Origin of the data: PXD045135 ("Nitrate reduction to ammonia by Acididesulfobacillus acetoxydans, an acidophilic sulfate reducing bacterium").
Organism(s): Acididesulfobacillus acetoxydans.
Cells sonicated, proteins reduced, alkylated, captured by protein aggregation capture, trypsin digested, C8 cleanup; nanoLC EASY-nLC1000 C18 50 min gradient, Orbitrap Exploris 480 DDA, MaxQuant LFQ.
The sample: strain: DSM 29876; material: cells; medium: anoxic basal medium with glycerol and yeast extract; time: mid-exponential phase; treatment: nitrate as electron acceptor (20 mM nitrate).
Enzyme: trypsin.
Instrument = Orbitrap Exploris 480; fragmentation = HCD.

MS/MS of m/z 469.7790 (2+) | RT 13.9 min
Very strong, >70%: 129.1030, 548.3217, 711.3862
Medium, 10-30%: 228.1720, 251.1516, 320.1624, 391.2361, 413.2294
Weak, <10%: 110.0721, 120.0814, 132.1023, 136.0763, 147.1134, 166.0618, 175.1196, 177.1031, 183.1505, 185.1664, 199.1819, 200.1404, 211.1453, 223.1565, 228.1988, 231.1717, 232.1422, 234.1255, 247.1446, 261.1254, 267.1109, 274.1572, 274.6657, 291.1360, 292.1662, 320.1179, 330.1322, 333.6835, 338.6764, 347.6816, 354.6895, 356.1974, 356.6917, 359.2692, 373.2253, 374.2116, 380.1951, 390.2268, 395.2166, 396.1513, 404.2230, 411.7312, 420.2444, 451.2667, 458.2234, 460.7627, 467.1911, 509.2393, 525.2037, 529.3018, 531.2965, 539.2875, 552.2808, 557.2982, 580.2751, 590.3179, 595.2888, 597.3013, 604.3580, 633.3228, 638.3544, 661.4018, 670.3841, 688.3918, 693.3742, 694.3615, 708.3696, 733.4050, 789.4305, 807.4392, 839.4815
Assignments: 711.3862 (y5) | 548.3217 (y4) | 228.1720 (b2) | 391.2361 (b3) | 420.2444 (y6++) | 136.0763 (imm(Y)) | 839.4815 (y6) | 175.1196 (y1) | 694.3615 (y5-NH3) | 347.6816 (y5-NH3++) | 531.2965 (y4-NH3) | 373.2253 (b3-H2O) | 274.6657 (y4++) | 411.7312 (y6-NH3++) | 261.1254 (int(YP)) | 451.2667 (y3) | 292.1662 (int(KY)) | 211.1453 (b2-NH3) | 374.2116 (b3-NH3) | 552.2808 (int(KYPY)) | 356.1974 (y5++)
Peptide: VKYPYIR, 99%
Modifications: none
Elemental formula: C46H71N11O10
Theoretical neutral mass: 937.5385 Da
Protein match: nitrate reductase (quinone) (DEACI_1355, A0A8S0WF62)
Residues: 112-118
Taxon: Acididesulfobacillus acetoxydans
Precursor neutral mass: 937.543 Da
Order not fixed by the main ion series: Y5-I6